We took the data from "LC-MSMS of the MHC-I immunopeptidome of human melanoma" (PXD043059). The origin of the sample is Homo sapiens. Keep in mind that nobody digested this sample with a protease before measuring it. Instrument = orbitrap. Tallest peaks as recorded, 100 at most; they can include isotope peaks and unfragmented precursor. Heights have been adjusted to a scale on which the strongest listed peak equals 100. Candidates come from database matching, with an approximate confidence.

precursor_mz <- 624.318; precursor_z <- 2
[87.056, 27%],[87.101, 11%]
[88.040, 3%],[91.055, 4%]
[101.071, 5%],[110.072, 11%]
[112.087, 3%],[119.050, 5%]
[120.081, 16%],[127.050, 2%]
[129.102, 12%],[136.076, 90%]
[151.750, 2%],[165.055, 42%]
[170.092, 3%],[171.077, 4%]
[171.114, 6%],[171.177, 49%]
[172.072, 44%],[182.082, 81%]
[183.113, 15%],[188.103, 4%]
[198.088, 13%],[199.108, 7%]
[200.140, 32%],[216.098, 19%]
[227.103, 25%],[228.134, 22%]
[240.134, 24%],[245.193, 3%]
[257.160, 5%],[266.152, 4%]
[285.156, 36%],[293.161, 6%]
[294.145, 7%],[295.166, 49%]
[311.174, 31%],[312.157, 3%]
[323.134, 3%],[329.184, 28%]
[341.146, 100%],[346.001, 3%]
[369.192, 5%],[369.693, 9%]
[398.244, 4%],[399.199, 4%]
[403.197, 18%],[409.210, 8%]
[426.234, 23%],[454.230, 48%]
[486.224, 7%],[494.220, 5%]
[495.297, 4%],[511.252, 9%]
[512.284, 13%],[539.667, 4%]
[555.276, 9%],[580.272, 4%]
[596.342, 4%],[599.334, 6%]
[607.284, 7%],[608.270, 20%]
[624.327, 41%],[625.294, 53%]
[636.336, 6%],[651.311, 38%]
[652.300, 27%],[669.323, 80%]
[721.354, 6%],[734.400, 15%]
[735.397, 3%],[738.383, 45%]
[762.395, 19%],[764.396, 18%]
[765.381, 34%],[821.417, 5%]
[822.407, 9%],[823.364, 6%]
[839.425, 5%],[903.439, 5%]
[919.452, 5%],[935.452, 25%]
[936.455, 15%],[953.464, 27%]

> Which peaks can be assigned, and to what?
182.082 is y1 +Y, 295.166 is y2 +L, 409.210 is y3 +N, 822.407 is y7, 919.452 is y8 +P, 216.098 is b2 +QS, 329.184 is b3 +L, 426.234 is b4 +P, 555.276 is b5 +E, 669.323 is b6 +N, 839.425 is b8 +IG, 953.464 is b9 +N, 198.088 is b2-H2O, 311.174 is b3-H2O, 312.157 is b3-NH3, 651.311 is b6-H2O, 652.300 is b6-NH3, 764.396 is b7-H2O, 765.381 is b7-NH3, 821.417 is b8-H2O, 935.452 is b9-H2O, 101.071 is a1, 188.103 is a2, 171.114 is internal IG, 172.072 is internal GN, 199.108 is internal PE-CO, 200.140 is internal NI-CO, 227.103 is internal PE, 228.134 is internal NI, 285.156 is internal NIG, 323.134 is internal PEN-H2O, 341.146 is internal PEN, 399.199 is internal NIGN, 454.230 is internal LPEN, 511.252 is internal PENIG, 625.294 is internal PENIGN, 87.056 is Imm-N, 136.076 is Imm-Y, 936.455 is b9-H2O iso1

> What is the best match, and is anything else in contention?
QSLPENIGNLY
Certainty: 0.99

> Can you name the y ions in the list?
y1, y2, y3, y7 and y8.

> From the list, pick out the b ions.
b2, b3, b4, b5, b6, b8 and b9.

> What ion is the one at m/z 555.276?
Ion: b5. m/z: 555.276. Corresponds to the first 5 residues (QSLPE), charge 1+.

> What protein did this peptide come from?
Leucine-rich repeat-containing protein 1 (LRRC1, Q9BTT6), residues 141 to 151.